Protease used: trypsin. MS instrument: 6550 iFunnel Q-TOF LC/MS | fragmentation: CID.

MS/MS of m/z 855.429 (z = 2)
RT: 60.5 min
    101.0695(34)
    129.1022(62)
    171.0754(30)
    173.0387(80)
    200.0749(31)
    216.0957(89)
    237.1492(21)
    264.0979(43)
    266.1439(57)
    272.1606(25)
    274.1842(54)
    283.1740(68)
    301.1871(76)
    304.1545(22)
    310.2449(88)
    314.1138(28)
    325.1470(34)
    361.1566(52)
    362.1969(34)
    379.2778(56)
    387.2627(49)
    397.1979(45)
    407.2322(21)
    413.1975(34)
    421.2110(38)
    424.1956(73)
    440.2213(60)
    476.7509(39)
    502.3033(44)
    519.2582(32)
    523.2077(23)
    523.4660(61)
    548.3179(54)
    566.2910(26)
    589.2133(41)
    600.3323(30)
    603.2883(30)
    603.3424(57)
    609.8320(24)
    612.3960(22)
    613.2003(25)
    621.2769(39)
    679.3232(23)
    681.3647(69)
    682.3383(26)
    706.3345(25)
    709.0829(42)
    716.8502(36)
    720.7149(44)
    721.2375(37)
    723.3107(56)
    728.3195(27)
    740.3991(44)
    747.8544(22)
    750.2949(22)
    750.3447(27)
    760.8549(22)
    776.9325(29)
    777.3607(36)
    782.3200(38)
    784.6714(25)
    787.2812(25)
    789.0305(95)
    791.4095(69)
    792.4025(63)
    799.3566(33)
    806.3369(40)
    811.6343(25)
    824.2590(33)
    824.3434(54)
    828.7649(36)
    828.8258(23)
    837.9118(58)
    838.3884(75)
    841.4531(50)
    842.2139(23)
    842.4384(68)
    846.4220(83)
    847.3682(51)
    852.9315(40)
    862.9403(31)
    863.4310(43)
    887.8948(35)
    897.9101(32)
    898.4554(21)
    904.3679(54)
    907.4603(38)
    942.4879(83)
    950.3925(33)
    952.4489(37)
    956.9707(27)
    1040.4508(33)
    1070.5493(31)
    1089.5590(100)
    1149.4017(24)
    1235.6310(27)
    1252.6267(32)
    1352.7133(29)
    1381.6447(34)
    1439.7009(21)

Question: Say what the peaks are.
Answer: 101.0695 a2; 216.0957 b3; 272.1606 ASL internal; 274.1842 y2; 387.2627 y3; 440.2213 b5-H2O; 502.3033 y4; 603.3424 y5; 621.2769 b6; 682.3383 y11-H2O 2+; 740.3991 y6; 750.3447 b7-H2O; 791.4095 y13 2+; 841.4531 y7; 846.4220 precursor-H2O 2+; 942.4879 y8; 952.4489 b9-H2O; 1089.5590 y9; 1252.6267 y10; 1381.6447 y11

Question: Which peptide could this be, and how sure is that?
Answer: GASLEYFTTHTDLVR - secure

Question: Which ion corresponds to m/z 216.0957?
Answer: The identity of the m/z 216.0957 peak is b3: the first 3 residues (GAS), charge 1+.

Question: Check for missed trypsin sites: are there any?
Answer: No missed sites.

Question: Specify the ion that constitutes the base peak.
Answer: m/z 1089.5590 is labelled y9, which refers to the last 9 residues (FTTHTDLVR), charge 1+.

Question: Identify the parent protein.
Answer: dihydropyrimidine dehydrogenase (NADP(+)) (L484_019329, W9RAZ6, Morus notabilis), residues 372 to 386.